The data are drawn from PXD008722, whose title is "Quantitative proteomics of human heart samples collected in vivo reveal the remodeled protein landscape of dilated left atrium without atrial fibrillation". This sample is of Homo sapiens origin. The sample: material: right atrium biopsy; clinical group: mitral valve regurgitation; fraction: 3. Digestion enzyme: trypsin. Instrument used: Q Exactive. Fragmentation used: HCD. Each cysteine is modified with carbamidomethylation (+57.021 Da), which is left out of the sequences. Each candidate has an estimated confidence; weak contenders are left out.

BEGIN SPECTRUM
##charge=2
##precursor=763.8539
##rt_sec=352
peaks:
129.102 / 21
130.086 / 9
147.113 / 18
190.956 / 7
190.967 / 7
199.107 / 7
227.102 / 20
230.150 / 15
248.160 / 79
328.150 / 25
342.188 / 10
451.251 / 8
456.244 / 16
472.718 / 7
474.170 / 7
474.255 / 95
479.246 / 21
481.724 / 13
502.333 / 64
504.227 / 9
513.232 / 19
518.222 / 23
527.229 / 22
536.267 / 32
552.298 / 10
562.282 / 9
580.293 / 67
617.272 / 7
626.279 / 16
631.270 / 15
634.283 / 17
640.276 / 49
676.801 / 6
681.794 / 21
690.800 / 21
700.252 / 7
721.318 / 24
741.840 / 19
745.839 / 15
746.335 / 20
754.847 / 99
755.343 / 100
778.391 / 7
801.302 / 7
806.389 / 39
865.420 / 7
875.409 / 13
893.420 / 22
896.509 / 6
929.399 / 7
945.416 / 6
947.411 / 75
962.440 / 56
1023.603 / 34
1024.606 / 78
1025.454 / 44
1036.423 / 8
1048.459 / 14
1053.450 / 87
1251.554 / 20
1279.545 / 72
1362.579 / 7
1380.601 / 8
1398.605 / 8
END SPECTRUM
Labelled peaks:
m/z 129.102: y1-H2O
m/z 130.086: y1-NH3
m/z 147.113: y1
m/z 199.107: internal TP
m/z 227.102: internal PE
m/z 230.150: y2-H2O
m/z 248.160: y2
m/z 328.150: internal TPE
m/z 342.188: b3
m/z 451.251: a4
m/z 456.244: y4-H2O
m/z 474.255: y4
m/z 479.246: b4
m/z 518.222: b9-H2O²⁺
m/z 527.229: b9²⁺
m/z 552.298: a5
m/z 562.282: b5-H2O
m/z 580.293: b5
m/z 631.270: b11-H2O²⁺
m/z 634.283: y5
m/z 640.276: b11²⁺
m/z 676.801: y12-H2O²⁺
m/z 681.794: b12-H2O²⁺
m/z 690.800: b12²⁺
m/z 721.318: y6
m/z 754.847: parent-H2O²⁺
m/z 755.343: parent-NH3²⁺
m/z 778.391: a7
m/z 806.389: b7
m/z 865.420: a8
m/z 875.409: b8-H2O
m/z 893.420: b8
m/z 929.399: y8-H2O
m/z 947.411: y8
m/z 1025.454: a9
m/z 1036.423: b9-NH3
m/z 1048.459: y9
m/z 1053.450: b9
m/z 1251.554: a11
m/z 1279.545: b11
m/z 1362.579: b12-H2O
m/z 1380.601: b12
Possible peptides:
1) RANHTPESCPETK, 99%
Molecular formula: C61H99N21O23S; Error: -0.7 ppm; Share of listed intensity explained: 74%; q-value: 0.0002; Source protein: Titin (TTN, Q8WZ42); Protein positions: 18088-18100